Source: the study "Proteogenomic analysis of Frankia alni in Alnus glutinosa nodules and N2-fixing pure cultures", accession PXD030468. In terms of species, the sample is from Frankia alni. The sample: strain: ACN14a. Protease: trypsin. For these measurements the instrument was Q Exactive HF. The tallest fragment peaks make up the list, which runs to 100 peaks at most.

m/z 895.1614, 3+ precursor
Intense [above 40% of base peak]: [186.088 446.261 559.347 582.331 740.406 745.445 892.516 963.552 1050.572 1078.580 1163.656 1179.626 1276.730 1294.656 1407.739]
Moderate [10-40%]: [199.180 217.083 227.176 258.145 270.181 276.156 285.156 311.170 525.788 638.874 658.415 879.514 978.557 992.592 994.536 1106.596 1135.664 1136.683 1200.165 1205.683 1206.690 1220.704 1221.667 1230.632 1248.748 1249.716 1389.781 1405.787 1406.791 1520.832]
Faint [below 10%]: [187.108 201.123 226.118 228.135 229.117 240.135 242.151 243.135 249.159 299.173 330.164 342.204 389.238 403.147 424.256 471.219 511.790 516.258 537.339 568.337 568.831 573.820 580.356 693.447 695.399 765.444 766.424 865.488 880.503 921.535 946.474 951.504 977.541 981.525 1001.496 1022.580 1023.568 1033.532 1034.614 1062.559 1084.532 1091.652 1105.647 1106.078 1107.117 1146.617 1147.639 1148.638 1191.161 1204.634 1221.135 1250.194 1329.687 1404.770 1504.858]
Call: ANVGELRPGGVIILDTDAFSVLGLEK (prob. 99%)
Mods: none
Mass error: +1.2 ppm
Explained intensity: 72%
Backbone bonds with an ion: 19 of 25
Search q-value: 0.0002
Protein: Ferredoxin oxidoreductase alpha subunit (FRAAL6799, Q0RAW8)
Position in protein: 96-121
Annotation:
276.156 y2 +EK
389.238 y3 +L
446.261 y4 +G
559.347 y5 +L
658.415 y6 +V
745.445 y7 +S
892.516 y8 +F
963.552 y9 +A
1078.580 y10 +D
1179.626 y11 +T
1294.656 y12 +D
1407.739 y13 +L
1520.832 y14 +I
1200.165 y23++
186.088 b2 +AN
285.156 b3 +V
471.219 b5 +GE
740.406 b7 +LR
951.504 b10 +PGG
1050.572 b11 +V
525.788 b11++
1163.656 b12 +I
582.331 b12++
1276.730 b13 +I
638.874 b13++
1504.858 b15 +LD
258.145 y2-H2O
1191.161 y23-H2O++
573.820 b12-NH3++
1022.580 a11
1135.664 a12
1248.748 a13
187.108 int SV
199.180 int II-CO
201.123 int LD-CO
217.083 int DT
227.176 int II
229.117 int LD
243.135 int EL
270.181 int GVI
311.170 int PGGV
330.164 int LDT
342.204 int ILD
403.147 int DTDA
424.256 int PGGVI
537.339 int PGGVII